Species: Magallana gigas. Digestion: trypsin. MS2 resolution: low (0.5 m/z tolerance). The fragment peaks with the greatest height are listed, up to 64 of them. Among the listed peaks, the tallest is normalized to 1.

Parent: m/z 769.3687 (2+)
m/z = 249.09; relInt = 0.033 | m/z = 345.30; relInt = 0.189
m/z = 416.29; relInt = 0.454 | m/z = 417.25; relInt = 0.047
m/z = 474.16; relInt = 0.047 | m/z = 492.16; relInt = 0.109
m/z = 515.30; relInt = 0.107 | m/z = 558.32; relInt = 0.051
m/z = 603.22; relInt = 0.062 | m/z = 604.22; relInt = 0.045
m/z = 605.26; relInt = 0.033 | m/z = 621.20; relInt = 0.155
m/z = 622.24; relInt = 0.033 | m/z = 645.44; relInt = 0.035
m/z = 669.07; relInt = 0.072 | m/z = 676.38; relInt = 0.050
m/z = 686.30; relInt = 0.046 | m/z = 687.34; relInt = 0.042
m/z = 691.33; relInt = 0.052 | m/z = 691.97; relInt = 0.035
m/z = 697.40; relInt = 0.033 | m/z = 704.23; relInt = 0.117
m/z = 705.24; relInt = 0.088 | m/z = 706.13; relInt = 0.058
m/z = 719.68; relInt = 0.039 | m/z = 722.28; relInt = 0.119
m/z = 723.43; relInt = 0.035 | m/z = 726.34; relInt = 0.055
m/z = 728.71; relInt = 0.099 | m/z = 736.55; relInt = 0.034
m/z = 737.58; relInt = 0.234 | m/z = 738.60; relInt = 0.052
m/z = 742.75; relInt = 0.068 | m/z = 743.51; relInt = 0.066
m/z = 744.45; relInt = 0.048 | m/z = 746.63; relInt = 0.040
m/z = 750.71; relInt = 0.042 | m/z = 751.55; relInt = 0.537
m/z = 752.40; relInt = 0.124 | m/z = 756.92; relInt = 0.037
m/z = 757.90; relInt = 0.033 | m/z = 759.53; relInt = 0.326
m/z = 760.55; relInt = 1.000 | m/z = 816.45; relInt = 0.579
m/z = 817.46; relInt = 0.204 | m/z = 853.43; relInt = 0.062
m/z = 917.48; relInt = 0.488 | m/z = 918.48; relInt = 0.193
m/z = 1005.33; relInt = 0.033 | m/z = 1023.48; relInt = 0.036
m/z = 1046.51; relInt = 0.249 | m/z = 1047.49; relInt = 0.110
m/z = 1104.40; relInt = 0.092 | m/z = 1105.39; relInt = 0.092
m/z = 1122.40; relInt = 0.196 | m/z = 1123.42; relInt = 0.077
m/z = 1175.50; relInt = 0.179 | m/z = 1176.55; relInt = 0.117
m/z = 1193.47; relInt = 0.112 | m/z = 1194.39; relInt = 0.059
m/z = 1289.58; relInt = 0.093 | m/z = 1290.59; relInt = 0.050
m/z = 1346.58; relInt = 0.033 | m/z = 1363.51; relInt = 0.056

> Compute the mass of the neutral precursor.
Result 1536.723 Da; calc: (m/z − 1.00728) × 2.

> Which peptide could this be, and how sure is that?
#1 M(ox)TNEETGPFVAGLR [99%]

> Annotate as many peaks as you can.
b2 at 249.09; y3 at 345.30; y4 at 416.29; y4 isotope at 417.25; b4-H2O at 474.16; b4 at 492.16; y5 at 515.30; b5-H2O at 603.22; b5 at 621.20; b5 isotope at 622.24; b6-H2O at 704.23; b6 at 722.28; b6 isotope at 723.43; y7 at 759.53; prec-H2O++ at 760.55; y8 at 816.45; y8 isotope at 817.46; y9 at 917.48; y9 isotope at 918.48; b9-H2O at 1005.33; b9 at 1023.48; y10 at 1046.51; y10 isotope at 1047.49; b10-H2O at 1104.40; b10-NH3 at 1105.39; b10 at 1122.40; b10 isotope at 1123.42; y11 or b11-H2O at 1175.50; b11 at 1193.47; b11 isotope at 1194.39; y12 at 1289.58; y12 isotope at 1290.59; b13-NH3 at 1346.58; b13 at 1363.51

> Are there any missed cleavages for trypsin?
None.

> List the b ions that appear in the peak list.
b2, b4, b5, b6, b9, b10, b11 and b13.

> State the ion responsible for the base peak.
m/z 760.55 = prec-H2O++; the whole peptide after loss of water.